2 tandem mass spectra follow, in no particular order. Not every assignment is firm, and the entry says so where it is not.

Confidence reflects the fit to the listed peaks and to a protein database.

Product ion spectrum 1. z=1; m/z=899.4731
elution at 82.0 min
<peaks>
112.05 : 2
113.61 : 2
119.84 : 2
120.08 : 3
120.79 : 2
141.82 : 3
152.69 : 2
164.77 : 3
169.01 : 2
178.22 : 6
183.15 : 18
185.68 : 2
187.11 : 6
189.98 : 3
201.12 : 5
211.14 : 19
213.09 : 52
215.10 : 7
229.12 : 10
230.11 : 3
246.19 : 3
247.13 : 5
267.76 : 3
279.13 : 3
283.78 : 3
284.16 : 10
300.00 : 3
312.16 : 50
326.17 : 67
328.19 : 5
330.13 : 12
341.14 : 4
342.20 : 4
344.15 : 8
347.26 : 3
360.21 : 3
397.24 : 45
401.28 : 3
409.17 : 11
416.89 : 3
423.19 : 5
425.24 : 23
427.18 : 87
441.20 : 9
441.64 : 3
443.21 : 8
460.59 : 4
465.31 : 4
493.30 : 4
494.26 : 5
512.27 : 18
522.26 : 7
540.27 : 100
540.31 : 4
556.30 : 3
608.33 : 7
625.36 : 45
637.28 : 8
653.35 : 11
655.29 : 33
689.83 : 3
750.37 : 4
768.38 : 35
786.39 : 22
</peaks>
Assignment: LPDVDLDL
Confidence: uncertain
Close rivals: IPDVDLDL, uncertain
The sequence fits with Ile and with Leu.
Ion assignments, taking the likeliest candidate:
a2: 183.15
b2: 211.14
y2-H2O: 229.12
y2: 247.13
internal-PDV: 312.16
b3: 326.17
internal-VDL: 328.19
internal-DVD: 330.13
y3-H2O: 342.20
internal-DLD: 344.15
y3: 360.21
a4: 397.24
b4: 425.24
internal-PDVD: 427.18
internal-DVDL: 443.21
a5: 512.27
b5-H2O: 522.26
b5: 540.27
y5-H2O: 556.30
a6: 625.36
b6: 653.35
internal-PDVDLD: 655.29
b7-H2O: 750.37
b7: 768.38
y7: 786.39

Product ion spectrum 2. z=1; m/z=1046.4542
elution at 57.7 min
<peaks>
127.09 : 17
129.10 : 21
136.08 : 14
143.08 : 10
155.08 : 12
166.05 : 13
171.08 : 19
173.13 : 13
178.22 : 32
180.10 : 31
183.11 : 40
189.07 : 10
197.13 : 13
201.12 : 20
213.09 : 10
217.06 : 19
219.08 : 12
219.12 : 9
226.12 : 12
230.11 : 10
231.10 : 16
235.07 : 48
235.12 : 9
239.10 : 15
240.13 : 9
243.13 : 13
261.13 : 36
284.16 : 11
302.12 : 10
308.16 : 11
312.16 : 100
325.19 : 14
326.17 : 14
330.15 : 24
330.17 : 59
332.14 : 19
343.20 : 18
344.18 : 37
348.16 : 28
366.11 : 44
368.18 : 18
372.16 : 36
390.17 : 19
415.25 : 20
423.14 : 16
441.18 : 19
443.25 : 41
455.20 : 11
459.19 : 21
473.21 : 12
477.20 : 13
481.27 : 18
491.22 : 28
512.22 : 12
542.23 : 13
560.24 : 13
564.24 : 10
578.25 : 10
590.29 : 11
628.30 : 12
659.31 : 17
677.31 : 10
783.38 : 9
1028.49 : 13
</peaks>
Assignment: VTEIM[Oxidation]SMGY
Confidence: favoured
Close rivals: TELM[Oxidation]VSMGY, outside chance
The fragments do not clearly separate these candidates.
Ion assignments, taking the likeliest candidate:
imm. Y: 136.08
a2: 173.13
b2: 201.12
y2: 239.10
b3: 330.17
a4: 415.25
b4: 443.25
b5: 590.29
b6-H2O: 659.31
b6: 677.31

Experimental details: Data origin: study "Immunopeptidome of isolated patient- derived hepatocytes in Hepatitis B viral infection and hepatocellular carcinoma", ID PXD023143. Taxonomy: Homo sapiens. The sample: extract: HLA-I bound peptides (immunoprecipitation). Peptides analyzed as is, no protease digest. Acquired on Orbitrap Fusion Lumos with HCD.